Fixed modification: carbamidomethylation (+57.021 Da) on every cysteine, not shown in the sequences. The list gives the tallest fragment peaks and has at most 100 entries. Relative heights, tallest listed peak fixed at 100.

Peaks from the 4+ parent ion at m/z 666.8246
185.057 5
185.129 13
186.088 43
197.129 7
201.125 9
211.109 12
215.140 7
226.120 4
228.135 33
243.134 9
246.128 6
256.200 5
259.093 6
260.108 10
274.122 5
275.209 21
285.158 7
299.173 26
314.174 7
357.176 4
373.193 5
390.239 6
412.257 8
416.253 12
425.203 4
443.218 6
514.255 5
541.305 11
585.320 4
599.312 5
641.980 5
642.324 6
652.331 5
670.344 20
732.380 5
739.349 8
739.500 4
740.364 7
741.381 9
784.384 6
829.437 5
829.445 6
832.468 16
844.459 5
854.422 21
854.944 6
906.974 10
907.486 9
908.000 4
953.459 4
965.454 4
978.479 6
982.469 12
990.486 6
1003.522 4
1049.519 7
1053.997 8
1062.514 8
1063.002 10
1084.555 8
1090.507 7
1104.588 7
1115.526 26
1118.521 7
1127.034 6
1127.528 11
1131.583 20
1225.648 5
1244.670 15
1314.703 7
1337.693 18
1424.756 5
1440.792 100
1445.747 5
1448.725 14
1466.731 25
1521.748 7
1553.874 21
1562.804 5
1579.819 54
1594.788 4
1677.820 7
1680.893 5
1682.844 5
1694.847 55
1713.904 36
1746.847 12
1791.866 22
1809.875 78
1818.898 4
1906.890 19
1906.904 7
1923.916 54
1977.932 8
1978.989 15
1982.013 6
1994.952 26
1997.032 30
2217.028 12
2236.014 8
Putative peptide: VQALEEANN[Deamidated]DLENKIQDWYDKK, probability 0.65 or VQALEEAN[Deamidated]NDLENKIQDWYDKK, probability 0.30
Source protein: Keratin, type I cytoskeletal 9 (KRT9, P35527)
Residues: 171-192
Taxon: Homo sapiens
Fragment annotation, assuming the first: 1809.875 [y14] | 1694.847 [y13] | 1579.819 [y12] | 1923.916 [y15] | 186.088 [internal-AN] | 228.135 [b2] | 1994.952 [y16] | 299.173 [b3] | 1466.731 [y11] | 1791.866 [y14-H2O] | 275.209 [y2] | 670.344 [b6] | 1906.890 [y15-NH3] | 1337.693 [y10] | 1448.725 [y11-H2O] | 185.129 [internal-AL] | 982.469 [y7] | 211.109 [b2-NH3] | 541.305 [b5] | 1127.528 [y18^2 iso1] | 243.134 [internal-LE] | 741.381 [b7] | 1977.932 [y16-NH3] | 1053.997 [y17-NH3^2] | 412.257 [b4] | 2236.014 [y18-NH3] | 1118.521 [y18-NH3^2] | 215.140 [internal-LE-CO] | 314.174 [internal-ALE] | 1677.820 [y13-NH3] | 259.093 [internal-EE] | 1127.034 [y18^2] | 443.218 [internal-ALEE] | 390.239 [y3] | 641.980 [y15^3] | 1562.804 [y12-NH3] | 652.331 [b6-H2O] | 1682.844 [b15] | 357.176 [internal-LEN] | 953.459 [y15-H2O^2]

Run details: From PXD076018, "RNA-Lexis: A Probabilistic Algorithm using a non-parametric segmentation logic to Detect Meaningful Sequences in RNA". The material is from Homo sapiens. Enzyme: trypsin. The instrument was Orbitrap Exploris 480. Note that fragments of known charge are reported as if singly charged.